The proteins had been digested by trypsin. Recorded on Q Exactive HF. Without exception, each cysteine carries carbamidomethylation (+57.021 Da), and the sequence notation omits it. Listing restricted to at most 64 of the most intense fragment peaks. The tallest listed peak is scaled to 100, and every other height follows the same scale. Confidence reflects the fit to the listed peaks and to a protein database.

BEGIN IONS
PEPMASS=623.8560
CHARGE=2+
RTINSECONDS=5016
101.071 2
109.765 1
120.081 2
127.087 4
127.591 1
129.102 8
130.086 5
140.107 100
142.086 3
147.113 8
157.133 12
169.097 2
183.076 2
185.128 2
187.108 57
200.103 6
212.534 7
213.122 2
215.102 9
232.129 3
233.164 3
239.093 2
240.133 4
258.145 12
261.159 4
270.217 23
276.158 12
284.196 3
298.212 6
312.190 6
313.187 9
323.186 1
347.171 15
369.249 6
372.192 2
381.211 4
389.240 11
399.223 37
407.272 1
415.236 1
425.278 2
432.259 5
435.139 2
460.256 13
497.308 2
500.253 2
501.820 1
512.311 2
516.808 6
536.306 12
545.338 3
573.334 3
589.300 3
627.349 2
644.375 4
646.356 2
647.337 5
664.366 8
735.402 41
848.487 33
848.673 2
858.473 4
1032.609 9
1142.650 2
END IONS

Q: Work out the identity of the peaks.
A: 147.113 = y1 +K, 276.158 = y2 +E, 389.240 = y3 +I, 536.306 = y4 +F, 664.366 = y5 +Q, 735.402 = y6 +A, 848.487 = y7 +L, 1032.609 = y8 +K(+56.03), 516.808 = y8++, 215.102 = b2 +DV, 399.223 = b3 +K(+56.03), 512.311 = b4 +L, 858.473 = b7 +AQF, 129.102 = y1-H2O, 130.086 = y1-NH3, 258.145 = y2-H2O, 646.356 = y5-H2O, 647.337 = y5-NH3, 381.211 = b3-H2O, 187.108 = a2, 157.133 = LA-CO internal, 185.128 = LA internal, 200.103 = AQ internal, 233.164 = FI-CO internal, 261.159 = FI internal, 270.217 = K(+56.03)L-CO internal, 284.196 = VK(+56.03) internal, 298.212 = K(+56.03)L internal, 313.187 = LAQ internal, 347.171 = AQF internal, 369.249 = K(+56.03)LA internal, 460.256 = LAQF internal, 497.308 = K(+56.03)LAQ internal, 101.071 = imm(Q), 120.081 = imm(F)

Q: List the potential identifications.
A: DVK(+56.03)LAQFIEK (highly likely)

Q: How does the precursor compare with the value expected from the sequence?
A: The m/z should be 623.8557 in theory, so the error is +0.4 ppm.

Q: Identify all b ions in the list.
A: b2, b3, b4 and b7.